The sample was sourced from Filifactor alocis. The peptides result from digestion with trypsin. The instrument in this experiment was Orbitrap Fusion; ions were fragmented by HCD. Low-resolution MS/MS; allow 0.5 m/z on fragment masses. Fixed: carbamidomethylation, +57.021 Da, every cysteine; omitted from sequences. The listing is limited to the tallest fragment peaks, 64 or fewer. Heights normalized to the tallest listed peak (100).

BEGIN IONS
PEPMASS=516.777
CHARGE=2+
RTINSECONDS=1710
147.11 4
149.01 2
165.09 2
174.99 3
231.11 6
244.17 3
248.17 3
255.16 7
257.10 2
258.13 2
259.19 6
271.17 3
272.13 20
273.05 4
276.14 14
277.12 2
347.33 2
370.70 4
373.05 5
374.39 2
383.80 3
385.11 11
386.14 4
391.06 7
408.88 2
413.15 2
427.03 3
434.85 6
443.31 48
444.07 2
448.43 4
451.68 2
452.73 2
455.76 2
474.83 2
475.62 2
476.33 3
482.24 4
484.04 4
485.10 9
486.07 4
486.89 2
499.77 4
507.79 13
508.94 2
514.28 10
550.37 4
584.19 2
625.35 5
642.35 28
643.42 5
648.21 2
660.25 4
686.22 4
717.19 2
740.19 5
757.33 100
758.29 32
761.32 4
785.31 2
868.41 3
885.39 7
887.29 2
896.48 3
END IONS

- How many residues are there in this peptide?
  Peptide length = 8 residues.

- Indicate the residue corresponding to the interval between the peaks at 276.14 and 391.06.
  Observed 114.92, residue mass 115.03, matched to aspartate (D).

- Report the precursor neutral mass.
  In daltons, 1031.539, from (m/z − 1.00728) × 2.

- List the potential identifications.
  FKDQEIPR (0.99)

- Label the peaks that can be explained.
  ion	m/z
y6+	757.33
y7++	443.31
y6+ isotope	758.29
y5+	642.35
y2+	272.13
b2+	276.14
precursor-H2O++	507.79
y3+	385.11
y4+	514.28
y7+	885.39
b3+	391.06
b2-NH3+	259.19
y5+ isotope	643.42
b3-H2O+	373.05
b6+	761.32
y3+ isotope	386.14
a2+	248.17
y7-NH3+	868.41
y1+	174.99
b2-H2O+	258.13
b5+	648.21